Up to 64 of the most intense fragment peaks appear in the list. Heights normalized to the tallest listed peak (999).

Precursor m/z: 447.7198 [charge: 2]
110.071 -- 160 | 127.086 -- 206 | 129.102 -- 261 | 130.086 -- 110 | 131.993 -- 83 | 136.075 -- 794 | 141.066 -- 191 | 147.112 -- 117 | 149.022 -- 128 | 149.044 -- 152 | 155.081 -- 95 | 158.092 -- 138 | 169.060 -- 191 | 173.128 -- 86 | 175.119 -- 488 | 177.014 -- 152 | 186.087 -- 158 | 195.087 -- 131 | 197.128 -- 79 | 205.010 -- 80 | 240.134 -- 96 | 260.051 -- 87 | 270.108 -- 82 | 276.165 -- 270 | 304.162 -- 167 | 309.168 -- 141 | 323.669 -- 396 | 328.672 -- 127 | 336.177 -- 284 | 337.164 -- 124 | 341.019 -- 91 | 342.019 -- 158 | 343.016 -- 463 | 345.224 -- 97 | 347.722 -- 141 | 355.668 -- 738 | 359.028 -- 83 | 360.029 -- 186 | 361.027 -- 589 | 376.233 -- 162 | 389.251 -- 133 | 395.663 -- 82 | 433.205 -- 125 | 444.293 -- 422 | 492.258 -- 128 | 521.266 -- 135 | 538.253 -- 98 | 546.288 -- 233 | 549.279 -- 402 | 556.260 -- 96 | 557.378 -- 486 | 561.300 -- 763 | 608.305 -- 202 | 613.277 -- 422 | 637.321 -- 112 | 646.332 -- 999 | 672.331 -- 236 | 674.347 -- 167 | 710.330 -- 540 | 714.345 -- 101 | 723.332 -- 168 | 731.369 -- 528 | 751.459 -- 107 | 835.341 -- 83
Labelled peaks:
* 136.075 = imm. Y
* 158.092 = y1-NH3
* 175.119 = y1
* 304.162 = y2
* 328.672 = y5-H2O++
* 433.205 = y3
* 546.288 = y4
* 674.347 = y5
* 714.345 = y6-NH3
* 731.369 = y6
Call: YGQLEER
Confidence: almost certain
Lower-ranked matches: none close
Mods: none
Formula: C38H59N11O14
Theoretical neutral mass: 893.4243 Da
Intensity explained: 19%
Bond coverage: 6 of 6
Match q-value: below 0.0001
Species: Mycobacterium tuberculosis
Observed mass: 893.425 Da
Stretches of unproven order: none
Probable second peptide in the scan: AAGHIVAVR/2 at m/z 447.27, with b4 337.164, y3 345.224, y4 444.293, y5 557.378, y7 751.459

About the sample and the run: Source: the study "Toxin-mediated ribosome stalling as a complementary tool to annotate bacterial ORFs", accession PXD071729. The sample analysed here came from Mycobacterium tuberculosis H37Rv. Cleaved with trypsin. Acquired on Orbitrap Eclipse.